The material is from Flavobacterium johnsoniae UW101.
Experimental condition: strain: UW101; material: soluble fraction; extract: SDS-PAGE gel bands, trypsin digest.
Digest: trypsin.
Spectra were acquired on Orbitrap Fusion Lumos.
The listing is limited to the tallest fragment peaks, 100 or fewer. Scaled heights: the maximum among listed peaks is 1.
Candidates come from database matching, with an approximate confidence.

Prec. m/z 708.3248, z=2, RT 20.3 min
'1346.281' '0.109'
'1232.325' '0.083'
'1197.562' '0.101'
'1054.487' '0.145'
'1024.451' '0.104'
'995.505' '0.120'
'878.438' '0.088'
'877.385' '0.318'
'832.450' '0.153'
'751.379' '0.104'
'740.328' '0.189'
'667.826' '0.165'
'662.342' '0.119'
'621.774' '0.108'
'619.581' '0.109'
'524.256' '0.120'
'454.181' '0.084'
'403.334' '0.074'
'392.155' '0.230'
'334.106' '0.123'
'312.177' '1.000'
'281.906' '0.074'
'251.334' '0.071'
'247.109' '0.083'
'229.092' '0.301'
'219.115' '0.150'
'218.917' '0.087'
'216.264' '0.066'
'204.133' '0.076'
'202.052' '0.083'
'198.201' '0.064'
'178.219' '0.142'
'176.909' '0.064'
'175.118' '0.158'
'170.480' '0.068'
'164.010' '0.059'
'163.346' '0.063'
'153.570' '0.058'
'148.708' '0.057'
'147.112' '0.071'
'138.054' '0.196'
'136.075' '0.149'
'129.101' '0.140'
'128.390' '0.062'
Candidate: AM(ox)DSYGITNDKGK
Estimated probability: 99%
Modified residues: oxidation on M2; Formula: C58H94N16O23S; Calculated monoisotopic mass: 1414.6398 Da; Error: -3.4 ppm; Intensity explained: 18%; Bonds covered: 7 of 12; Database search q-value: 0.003; Source protein: Hypothetical lipoprotein (Fjoh_1485, A5FJV5); Protein positions: 49-61; Measured neutral mass: 1414.635 Da
Annotated peaks: y(8)+ (832.450) | immonium Y (136.075) | y(1)-H2O+ (129.101) | b(3)+ (334.106) | y(9)+ (995.505) | y(6)+ (662.342) | y(11)+ (1197.562) | y(2)+ (204.133) | y(1)+ (147.112)
Apparently also in the isolation window: NNYFHSEPDHR, charge 2, m/z 708.30; its peaks: y(1)+ (175.118) | b(2)+ (229.092) | y(2)+ (312.177) | b(3)+ (392.155) | y(4)+ (524.256) | y(6)+ (740.328) | y(7)+ (877.385) | y(8)+ (1024.451)